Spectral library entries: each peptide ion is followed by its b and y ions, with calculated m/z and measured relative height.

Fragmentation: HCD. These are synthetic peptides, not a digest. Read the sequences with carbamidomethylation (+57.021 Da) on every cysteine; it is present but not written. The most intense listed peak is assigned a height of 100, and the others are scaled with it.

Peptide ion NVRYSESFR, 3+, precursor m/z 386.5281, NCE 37
m=161.597 i=1 <y2(2+)>
m=175.119 i=76 <y1>
m=205.113 i=3 <y3(2+)>
m=214.119 i=3 <b2>
m=322.187 i=37 <y2>
m=370.220 i=11 <b3>
m=375.182 i=1 <b6(2+)>
m=409.219 i=100 <y3>
m=472.733 i=15 <y7(2+)>
m=522.267 i=13 <y8(2+)>
m=533.283 i=10 <b4>
m=538.262 i=25 <y4>
m=620.315 i=3 <b5>
m=625.294 i=19 <y5>
m=788.357 i=15 <y6>

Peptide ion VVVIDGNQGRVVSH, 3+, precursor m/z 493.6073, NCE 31
m=156.077 i=97 <y1>
m=199.144 i=65 <b2>
m=243.109 i=31 <y2>
m=298.213 i=12 <b3>
m=342.177 i=5 <y3>
m=448.738 i=4 <y8(2+)>
m=477.249 i=33 <y9(2+)>
m=534.763 i=65 <y10(2+)>
m=591.305 i=80 <y11(2+)>
m=640.839 i=100 <y12(2+)>
m=654.368 i=9 <y6>
m=662.373 i=6 <b13(2+)>
m=690.373 i=9 <y13(2+)>
m=782.427 i=4 <y7>
m=953.491 i=6 <y9>
m=1038.569 i=11 <b10>
m=1068.518 i=18 <y10>

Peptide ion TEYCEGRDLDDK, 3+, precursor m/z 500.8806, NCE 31
m=147.113 i=14 <y1>
m=231.098 i=25 <b2>
m=262.140 i=31 <y2>
m=377.167 i=2 <y3>
m=409.704 i=2 <y7(2+)>
m=474.225 i=7 <y8(2+)>
m=490.251 i=7 <y4>
m=554.240 i=22 <y9(2+)>
m=635.772 i=100 <y10(2+)>
m=700.293 i=17 <y11(2+)>
m=818.400 i=3 <y7>
m=947.443 i=7 <y8>